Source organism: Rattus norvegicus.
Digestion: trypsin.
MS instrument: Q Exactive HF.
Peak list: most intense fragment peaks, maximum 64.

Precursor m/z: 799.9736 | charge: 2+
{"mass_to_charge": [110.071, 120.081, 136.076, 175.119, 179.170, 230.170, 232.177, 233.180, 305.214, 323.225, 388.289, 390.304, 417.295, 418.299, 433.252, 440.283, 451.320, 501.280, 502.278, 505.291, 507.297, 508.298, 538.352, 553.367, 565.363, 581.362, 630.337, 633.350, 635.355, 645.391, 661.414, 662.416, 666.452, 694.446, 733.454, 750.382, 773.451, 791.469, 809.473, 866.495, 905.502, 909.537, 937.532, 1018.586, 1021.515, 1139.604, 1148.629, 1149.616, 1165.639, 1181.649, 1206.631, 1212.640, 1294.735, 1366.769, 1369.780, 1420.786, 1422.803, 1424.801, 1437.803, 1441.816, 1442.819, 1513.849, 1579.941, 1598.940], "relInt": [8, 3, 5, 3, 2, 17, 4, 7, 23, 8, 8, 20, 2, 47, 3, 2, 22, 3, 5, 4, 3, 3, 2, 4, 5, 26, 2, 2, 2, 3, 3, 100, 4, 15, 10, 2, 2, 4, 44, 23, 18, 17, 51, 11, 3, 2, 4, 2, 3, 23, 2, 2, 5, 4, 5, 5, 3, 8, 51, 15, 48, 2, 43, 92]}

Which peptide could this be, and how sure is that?
[TMTpro]-IYLDGAPNK[TMTpro] (prob. 99%)

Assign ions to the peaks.
- 662.42: y3
- 1598.94: precursor
- 937.53: b6
- 418.30: b1
- 809.47: b4
- 581.36: b2
- 866.50: b5
- 1181.65: y8
- 305.21: tag ion
- 451.32: y1
- 390.30: a1
- 905.50: y6
- 909.54: a6
- 694.45: b3
- 1018.59: y7
- 733.45: y4
- 136.08: imm(Y)
- 565.36: y2
- 1148.63: b8
- 553.37: a2
- 666.45: a3
- 645.39: y3-NH3
- 501.28: y7-NH3^2
- 773.45: y5-NH3

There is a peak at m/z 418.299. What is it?
That's b1 at m/z 418.299, in other words the first residue (I), charge 1+.